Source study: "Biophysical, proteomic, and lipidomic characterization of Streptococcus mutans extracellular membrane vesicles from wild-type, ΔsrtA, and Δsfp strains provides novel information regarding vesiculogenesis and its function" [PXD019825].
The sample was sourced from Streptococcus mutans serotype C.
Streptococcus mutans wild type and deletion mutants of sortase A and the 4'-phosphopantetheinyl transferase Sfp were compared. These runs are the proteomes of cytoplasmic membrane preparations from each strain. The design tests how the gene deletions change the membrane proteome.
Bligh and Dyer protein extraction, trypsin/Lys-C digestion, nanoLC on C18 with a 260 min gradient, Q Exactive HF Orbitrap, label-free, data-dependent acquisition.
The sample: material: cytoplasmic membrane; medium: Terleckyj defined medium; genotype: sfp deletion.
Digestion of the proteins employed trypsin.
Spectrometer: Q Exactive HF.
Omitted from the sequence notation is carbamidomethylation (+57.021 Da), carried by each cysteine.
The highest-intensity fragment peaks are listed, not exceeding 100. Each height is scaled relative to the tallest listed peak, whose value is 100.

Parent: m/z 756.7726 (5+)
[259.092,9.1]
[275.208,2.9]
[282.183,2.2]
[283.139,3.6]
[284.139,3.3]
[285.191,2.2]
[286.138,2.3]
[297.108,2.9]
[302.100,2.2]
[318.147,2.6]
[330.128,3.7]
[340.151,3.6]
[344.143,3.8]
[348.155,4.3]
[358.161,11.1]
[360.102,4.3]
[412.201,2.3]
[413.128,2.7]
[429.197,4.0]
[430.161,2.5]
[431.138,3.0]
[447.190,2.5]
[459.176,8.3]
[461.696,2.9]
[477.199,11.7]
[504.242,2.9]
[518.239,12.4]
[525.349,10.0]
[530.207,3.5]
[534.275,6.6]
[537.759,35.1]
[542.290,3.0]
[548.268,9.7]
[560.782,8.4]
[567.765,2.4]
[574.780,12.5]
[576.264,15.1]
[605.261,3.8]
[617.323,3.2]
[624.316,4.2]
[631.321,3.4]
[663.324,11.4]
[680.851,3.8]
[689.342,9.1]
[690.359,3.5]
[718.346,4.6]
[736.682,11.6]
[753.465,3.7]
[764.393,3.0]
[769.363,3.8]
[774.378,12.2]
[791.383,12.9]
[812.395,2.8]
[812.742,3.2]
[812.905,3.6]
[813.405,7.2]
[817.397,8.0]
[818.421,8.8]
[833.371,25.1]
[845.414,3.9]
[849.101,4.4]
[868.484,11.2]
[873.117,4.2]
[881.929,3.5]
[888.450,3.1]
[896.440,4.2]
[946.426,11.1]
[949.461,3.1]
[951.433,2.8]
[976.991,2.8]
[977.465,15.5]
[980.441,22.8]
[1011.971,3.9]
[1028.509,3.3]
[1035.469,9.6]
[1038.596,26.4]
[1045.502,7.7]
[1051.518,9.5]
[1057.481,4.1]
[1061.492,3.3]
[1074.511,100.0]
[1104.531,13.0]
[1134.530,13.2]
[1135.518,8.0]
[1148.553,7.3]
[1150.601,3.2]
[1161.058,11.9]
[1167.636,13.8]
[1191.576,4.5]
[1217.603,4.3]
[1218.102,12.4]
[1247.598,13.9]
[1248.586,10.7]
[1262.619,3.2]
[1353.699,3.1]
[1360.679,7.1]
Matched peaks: y_4 at 534.275, y_5 at 663.324, y_6 at 791.383, y_7 at 977.465, y_8 at 1074.511, y_8(2+) at 537.759, y_13(2+) at 812.905, y_18(2+) at 1104.531, y_18(3+) at 736.682, y_19(2+) at 1161.058, y_19(3+) at 774.378, y_20(2+) at 1217.603, b_3 at 348.155, b_4 at 477.199, b_5 at 576.264, b_6 at 689.342, b_7 at 817.397, b_8 at 888.450, b_22(2+) at 1247.598, y_8-17 at 1057.481, a_5 at 548.268, int AEE at 330.128, int EEV-18 at 340.151, int DEV at 344.143, int EEV at 358.161, int DDE at 360.102, int AEEV at 429.197, int ADDE at 431.138
ID: FAEEVLQADDEVLISVMEHHSNIVPWQEACRK, probability 99%
Modified residues: only the fixed ones
Molecular formula: C165H255N45O53S2
Calculated monoisotopic mass: 3778.8083 Da
Error: +4.8 ppm
Share of listed intensity explained: 46%
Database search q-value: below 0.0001
Protein: Cysteine desulfurase (IGS65_006575, A0AAX1K0X7)
Residues: 104-135
Organism: Streptococcus mutans
Precursor neutral mass: 3778.827 Da
Likely interfering peptide: AM(+15.99)VETGIDFLAAGIGNIHGPYPANWEGLDLDHLKK [z=5] - y_2 at 275.208, b_3 at 318.147, b_4 at 447.190, y_4 at 525.349, b_6 at 605.261, b_7 at 718.346, b_8 at 833.371, y_7 at 868.484, b_9 at 980.441, y_9 at 1038.596, y_10 at 1167.636